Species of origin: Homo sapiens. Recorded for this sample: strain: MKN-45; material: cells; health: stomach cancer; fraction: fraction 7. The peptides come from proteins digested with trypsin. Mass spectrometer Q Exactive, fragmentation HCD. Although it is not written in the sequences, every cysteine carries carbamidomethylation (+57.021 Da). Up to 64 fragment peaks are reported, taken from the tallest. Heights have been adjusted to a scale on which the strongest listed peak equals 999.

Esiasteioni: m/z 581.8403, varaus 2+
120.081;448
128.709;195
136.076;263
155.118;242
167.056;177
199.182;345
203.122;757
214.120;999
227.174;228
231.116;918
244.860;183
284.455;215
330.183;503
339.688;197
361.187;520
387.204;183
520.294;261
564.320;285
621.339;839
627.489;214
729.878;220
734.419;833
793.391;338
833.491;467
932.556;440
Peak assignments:
203.12	a_2
231.12	b_2
330.18	b_3
564.32	y_5
621.34	y_6
734.42	y_7
833.49	y_8
932.56	y_9
Best hit: VMVVLGPQTGR(+6) (almost certain)
PTMs: a heavy SILAC label on R11
Molecular formula: C44[13C]6H89N15O14S
Theoretical neutral mass: 1161.6635 Da
Precursor mass error: +2.2 ppm
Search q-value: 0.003
Source protein: G-patch domain and KOW motifs-containing protein (GPKOW, Q92917)
Protein positions: 422-432
Protein's organism: Homo sapiens
Observed mass: 1161.666 Da